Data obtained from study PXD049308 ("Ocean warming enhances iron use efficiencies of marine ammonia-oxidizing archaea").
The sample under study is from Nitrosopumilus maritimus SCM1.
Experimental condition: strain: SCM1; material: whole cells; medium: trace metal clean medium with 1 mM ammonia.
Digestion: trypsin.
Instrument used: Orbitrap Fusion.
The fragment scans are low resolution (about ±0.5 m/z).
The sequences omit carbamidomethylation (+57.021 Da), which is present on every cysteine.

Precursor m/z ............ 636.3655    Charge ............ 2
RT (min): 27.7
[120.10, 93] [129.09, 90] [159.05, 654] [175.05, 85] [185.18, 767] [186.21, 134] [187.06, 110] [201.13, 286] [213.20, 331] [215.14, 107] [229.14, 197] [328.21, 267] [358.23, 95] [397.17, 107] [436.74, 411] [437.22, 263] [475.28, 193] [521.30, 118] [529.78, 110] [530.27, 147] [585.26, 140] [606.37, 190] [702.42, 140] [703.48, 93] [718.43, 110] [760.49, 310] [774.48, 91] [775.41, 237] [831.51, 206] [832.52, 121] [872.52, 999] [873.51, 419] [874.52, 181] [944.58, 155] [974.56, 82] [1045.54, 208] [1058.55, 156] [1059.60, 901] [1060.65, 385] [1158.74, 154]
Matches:
  IVDIENIQISK	99%
Precursor mass error: +2.5 ppm
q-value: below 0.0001
Neutral mass: 1270.716 Da
Identified fragments: 1059.60 -> y9; 185.18 -> a2; 1060.65 -> y9 M+1; 213.20 -> b2; 328.21 -> b3; 831.51 -> y7; 475.28 -> y4; 944.58 -> y8; 1158.74 -> y10; 530.27 -> y9(2+); 702.42 -> y6; 832.52 -> y7 M+1; 521.30 -> y9-H2O(2+); 129.09 -> y1-H2O